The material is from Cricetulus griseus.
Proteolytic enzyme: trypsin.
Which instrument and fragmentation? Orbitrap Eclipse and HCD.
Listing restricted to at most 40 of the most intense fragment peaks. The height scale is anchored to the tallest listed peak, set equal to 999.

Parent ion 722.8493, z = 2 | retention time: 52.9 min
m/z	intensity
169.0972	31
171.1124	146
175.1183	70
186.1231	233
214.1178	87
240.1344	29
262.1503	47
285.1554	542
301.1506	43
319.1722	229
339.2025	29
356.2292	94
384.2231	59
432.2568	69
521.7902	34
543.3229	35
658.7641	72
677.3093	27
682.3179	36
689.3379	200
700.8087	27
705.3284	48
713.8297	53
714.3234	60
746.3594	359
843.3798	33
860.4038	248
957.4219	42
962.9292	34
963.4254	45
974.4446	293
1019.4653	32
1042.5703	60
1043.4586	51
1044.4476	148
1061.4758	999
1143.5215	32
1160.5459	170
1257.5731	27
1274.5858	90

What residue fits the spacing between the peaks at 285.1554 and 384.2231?
The distance between the peaks is 99.0677, which fits the residue mass of valine (V), 99.0684.

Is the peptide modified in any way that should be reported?
Yes, namely carbamidomethylation on C10.

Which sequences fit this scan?
GINVSNNGPC(cam)LGSR
Est. probability: 0.99
Runners-up: none

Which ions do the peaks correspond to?
171.1124 b2, 175.1183 y1, 186.1231 int. NV-CO, 214.1178 int. NV, 262.1503 y2, 285.1554 b3, 301.1506 int. NVS, 319.1722 y3, 356.2292 a4, 384.2231 b4, 432.2568 y4, 682.3179 b7-NH3, 689.3379 y6, 746.3594 y7, 843.3798 y8-NH3, 860.4038 y8, 957.4219 y9-NH3, 974.4446 y9, 1043.4586 y10-H2O, 1044.4476 y10-NH3, 1061.4758 y10, 1143.5215 y11-NH3, 1160.5459 y11, 1274.5858 y12

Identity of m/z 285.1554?
m/z 285.1554 is assigned as b3, that is, the first 3 residues (GIN), charge 1+.

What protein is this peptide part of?
Long-chain-fatty-acid--CoA ligase (I79_020004, G3I8X2), residues 99 to 112 (other genes whose proteins hold it: 1).

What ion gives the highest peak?
m/z 1061.4758 = y10; the last 10 residues (SNNGPCLGSR), charge 1+.